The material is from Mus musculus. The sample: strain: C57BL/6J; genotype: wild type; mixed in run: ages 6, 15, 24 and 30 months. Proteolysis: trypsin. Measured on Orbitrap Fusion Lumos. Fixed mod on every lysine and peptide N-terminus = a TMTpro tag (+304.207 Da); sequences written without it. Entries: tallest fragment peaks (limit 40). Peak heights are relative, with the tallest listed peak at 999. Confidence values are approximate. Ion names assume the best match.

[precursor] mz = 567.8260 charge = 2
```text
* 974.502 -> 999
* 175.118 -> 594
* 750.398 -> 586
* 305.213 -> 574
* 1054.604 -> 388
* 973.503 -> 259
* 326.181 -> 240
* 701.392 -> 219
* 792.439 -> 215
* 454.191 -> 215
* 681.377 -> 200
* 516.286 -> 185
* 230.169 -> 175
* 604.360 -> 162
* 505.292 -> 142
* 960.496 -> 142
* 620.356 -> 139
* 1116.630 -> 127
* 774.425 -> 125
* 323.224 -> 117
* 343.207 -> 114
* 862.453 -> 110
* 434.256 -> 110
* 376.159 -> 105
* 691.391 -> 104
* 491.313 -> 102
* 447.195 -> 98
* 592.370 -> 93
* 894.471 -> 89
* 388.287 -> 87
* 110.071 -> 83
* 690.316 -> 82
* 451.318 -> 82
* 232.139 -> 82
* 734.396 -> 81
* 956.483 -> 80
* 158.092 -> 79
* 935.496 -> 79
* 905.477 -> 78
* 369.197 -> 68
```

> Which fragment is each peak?
  175.118 y1
  343.207 y3
  701.392 y7
  434.256 b1
  505.292 b2
  604.360 b3
  691.391 b4
  792.439 b5
  158.092 y1-17
  326.181 y3-17
  774.425 b5-18
  305.213 whole tag

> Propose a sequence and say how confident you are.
{"EAVSTPAR": 0.99}